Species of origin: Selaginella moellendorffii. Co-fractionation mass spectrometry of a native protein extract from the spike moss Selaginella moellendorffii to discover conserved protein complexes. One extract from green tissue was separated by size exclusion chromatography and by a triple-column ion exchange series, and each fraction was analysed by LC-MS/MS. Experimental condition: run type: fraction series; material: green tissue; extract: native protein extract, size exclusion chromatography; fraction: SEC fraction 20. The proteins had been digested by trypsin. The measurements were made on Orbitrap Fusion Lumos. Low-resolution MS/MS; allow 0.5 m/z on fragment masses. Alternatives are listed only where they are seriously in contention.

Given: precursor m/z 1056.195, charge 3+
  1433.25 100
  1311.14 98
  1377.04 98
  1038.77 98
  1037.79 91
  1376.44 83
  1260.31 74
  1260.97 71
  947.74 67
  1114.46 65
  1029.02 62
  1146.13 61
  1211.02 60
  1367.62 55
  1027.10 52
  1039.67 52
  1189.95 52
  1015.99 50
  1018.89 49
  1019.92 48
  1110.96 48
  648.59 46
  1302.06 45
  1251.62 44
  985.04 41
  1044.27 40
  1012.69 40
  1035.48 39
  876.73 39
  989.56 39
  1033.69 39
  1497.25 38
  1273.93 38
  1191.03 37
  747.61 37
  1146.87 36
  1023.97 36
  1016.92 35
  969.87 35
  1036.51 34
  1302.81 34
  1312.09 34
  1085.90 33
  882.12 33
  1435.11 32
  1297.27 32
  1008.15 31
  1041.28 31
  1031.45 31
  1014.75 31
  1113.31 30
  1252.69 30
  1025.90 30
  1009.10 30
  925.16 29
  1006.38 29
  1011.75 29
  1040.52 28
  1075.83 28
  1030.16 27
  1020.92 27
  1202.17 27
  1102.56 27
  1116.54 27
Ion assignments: 648.59 (y5); 747.61 (y6); 876.73 (y7); 947.74 (y8); 1018.89 (y9); 1075.83 (y10); 1189.95 (y11); 1435.11 (b15); 925.16 (b18^2+); 1110.96 (b22^2+); 1211.02 (b24^2+); 1260.31 (b25^2+); 1376.44 (b27^2+); 1191.03 (y11 13C)
First choice: AVILGSNNSAHDIAADLWENGAAEVTMIQR (90%)
Mods: none | Elemental formula: C135H216N40O46S | Monoisotopic mass: 3165.5513 Da | Explained intensity: 23% | Backbone bonds with an ion: 10 of 29 | Precursor neutral mass: 3165.563 Da